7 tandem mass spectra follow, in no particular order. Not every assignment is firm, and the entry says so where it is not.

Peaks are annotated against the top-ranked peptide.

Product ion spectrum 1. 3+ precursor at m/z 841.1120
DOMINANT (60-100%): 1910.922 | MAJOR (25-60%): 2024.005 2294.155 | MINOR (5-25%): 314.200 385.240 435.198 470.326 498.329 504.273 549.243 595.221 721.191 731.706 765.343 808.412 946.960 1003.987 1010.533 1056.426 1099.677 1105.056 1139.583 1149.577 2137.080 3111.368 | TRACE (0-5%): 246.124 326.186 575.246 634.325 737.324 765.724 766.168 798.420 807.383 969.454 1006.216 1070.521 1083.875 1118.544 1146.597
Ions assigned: b4 at 385.24; internal-PAEH at 435.20; b5 at 498.33; y4 at 504.27; y5-NH3 at 634.33; y21+++ at 765.72; b15-H2O++ at 798.42; y14++ at 807.38; y17-H2O++ at 946.96; y18-NH3++ at 1003.99; y21-NH3++ at 1139.58; y10 at 1146.60; y17 at 1910.92; y18 at 2024.01; y19 at 2137.08
Peptide: LLSALLPAEHC[+57.0215]GIHTGSLFFID[-18.0106]K
ID confidence: unlikely, 20%
Lower-ranked matches: LLSALLPAEHC[+57.0215]GIHT[-18.0106]GSLFFIDK (unlikely, 10%)

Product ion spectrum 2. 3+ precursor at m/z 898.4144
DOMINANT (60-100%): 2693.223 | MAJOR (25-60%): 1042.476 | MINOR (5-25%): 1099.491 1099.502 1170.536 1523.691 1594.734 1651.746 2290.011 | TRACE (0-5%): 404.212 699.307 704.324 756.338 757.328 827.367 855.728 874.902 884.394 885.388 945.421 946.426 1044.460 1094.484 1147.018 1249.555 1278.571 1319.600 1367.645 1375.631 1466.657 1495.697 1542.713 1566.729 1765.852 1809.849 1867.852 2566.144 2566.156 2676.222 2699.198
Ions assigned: b8 at 756.34; b9 at 827.37; y28+++ at 855.73; b10 at 884.39; y11 at 1042.48; b12 at 1094.48; y12 at 1099.50; y13 at 1170.54; b15 at 1319.60; a17 at 1495.70; b17 at 1523.69; y17 at 1542.71; a18 at 1566.73; b18 at 1594.73; b19 at 1651.75; y20 at 1809.85; precursor at 2693.22
Peptide: GAP[+15.9949]GDRGEAGPP[+15.9949]GPAGFAGP[+15.9949]P[+15.9949]GADGQP[+15.9949]GAK
ID confidence: unlikely, 35%
Lower-ranked matches: nothing close

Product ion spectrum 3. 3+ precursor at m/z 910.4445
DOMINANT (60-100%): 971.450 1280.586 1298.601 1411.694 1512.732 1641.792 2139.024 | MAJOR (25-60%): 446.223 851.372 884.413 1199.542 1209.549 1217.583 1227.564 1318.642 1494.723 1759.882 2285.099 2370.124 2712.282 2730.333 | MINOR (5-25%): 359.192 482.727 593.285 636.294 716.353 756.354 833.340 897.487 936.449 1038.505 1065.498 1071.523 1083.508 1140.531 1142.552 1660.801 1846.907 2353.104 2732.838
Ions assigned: y3 at 359.19; y4 at 446.22; b9-H2O++ at 482.73; y5 at 593.29; y12++ at 716.35; y6 at 756.35; b8-H2O at 851.37; y7 at 884.41; y8 at 971.45; b10-H2O at 1065.50; b10 at 1083.51; b11 at 1140.53; b21++ at 1142.55; b12-H2O at 1209.55; y10 at 1217.58; b12 at 1227.56; b13-H2O at 1280.59; b13 at 1298.60; b14 at 1411.69; b15-H2O at 1494.72; b15 at 1512.73; b16-H2O at 1641.79; b22-H2O at 2353.10
Peptide: M[+15.9949]THIGETT[-18.0106]LTGSALTFVSQYFSPDK
ID confidence: unlikely, 20%
Lower-ranked matches: M[+15.9949]T[-18.0106]HIGETTLTGSALTFVSQYFSPDK (unlikely, 20%); M[+15.9949]THIGET[-18.0106]TLTGSALTFVSQYFSPDK (unlikely, 20%); M[+15.9949]THIGE[-18.0106]TTLTGSALTFVSQYFSPDK (unlikely, 20%)

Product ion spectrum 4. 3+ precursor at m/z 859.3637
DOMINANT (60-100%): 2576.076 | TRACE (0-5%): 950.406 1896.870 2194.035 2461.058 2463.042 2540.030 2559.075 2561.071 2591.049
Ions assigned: y16 at 1896.87; y19 at 2194.04; y21 at 2461.06; precursor at 2576.08
Peptide: DDNPSLPPFERPEAEAMC[+57.0215]TSFK with a calcium ion in place of two protons (+37.947 Da) (unlocalised)
ID confidence: possible, 40%
Lower-ranked matches: nothing close

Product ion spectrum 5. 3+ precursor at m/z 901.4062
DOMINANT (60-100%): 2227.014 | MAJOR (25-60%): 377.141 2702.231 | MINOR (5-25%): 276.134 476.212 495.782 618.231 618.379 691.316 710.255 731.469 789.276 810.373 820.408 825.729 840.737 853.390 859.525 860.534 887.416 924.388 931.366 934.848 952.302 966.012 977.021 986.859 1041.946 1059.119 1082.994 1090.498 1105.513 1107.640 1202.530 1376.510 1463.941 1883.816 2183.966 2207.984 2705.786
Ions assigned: internal-FQ at 276.13; b3 at 377.14; b4 at 476.21; y6 at 618.38; y7 at 731.47; y8 at 859.53; y8 isotope at 860.53; y20-NH3++ at 1105.51; y10 at 1107.64; y17 at 1883.82; b19 at 2183.97; y20 at 2227.01; precursor at 2702.23
Peptide: NDFVPVFESSSNSM[+15.9949]TFQIVTGLTK and a calcium ion in place of two protons (+37.947 Da), position not fixed by the fragments
ID confidence: unlikely, 35%
Lower-ranked matches: NDFVP[+15.9949]VFESSSNSMTFQIVTGLTK with a calcium ion in place of two protons (+37.947 Da) (unlocalised) (unlikely, 5%)

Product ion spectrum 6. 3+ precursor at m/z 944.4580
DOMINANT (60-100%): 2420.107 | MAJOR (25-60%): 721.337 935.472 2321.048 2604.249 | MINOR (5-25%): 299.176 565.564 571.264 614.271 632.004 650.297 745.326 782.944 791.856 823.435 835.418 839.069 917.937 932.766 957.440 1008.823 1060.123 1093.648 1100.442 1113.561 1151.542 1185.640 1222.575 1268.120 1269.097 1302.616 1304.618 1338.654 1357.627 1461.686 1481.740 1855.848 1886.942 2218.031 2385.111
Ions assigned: b3 at 299.18; y6 at 650.30; y7 at 721.34; y9 at 935.47; y11 at 1151.54; y12 at 1222.58; y25++ at 1302.62; y26-H2O++ at 1357.63; y21 at 2218.03; y23 at 2420.11; y25 at 2604.25
Peptide: VQALTTDSMLEDLGIAESTIAEETSGK with a sodium ion in place of a proton (+21.982 Da); the site is not settled
ID confidence: possible, 40%
Lower-ranked matches: nothing close

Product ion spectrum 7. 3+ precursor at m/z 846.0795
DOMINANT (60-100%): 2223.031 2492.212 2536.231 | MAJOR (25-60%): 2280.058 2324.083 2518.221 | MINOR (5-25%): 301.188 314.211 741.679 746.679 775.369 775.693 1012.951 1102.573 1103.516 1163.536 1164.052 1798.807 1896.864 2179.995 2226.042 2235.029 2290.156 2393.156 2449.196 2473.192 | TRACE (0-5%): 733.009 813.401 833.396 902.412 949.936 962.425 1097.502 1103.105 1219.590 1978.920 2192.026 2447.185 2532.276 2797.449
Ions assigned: no assignments
Peptide: not identified

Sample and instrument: Taxon: Mus musculus. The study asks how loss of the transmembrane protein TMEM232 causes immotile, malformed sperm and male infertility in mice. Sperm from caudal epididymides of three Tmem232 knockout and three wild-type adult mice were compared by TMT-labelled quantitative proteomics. The protease here was trypsin. The instrument in this experiment was timsTOF Pro. The peak lists were processed by MaxQuant, which moves fragments of known charge to their 1+ m/z.